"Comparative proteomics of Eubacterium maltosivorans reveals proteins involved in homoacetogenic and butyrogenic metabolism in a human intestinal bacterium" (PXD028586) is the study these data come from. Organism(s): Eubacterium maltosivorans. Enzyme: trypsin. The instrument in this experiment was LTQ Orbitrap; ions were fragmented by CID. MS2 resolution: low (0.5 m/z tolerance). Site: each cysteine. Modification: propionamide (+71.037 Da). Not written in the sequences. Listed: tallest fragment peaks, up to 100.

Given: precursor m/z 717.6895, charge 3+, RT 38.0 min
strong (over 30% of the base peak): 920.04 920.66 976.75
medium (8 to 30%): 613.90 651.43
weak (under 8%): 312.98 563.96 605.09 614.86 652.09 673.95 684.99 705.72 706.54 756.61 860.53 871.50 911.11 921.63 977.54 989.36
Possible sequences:
1) AQIPETTSDYDKEKLQER, fairly confident, 90%
Modified residues: none
Molecular formula: C91H147N25O35
Calculated monoisotopic mass: 2150.0491 Da
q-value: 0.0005
Protein match: Chaperonin GroEL (groL, A0A4P9CBZ7)
Residues whose order the peaks leave open: A1-Q2, E5-T7, S8-R18
Identified fragments: y11++ at 705.72, y14++ at 871.50, y15++ at 920.04, y15+++ at 613.90, y16++ at 976.75, y16+++ at 651.43, b3+ at 312.98, y15-H2O++ at 911.11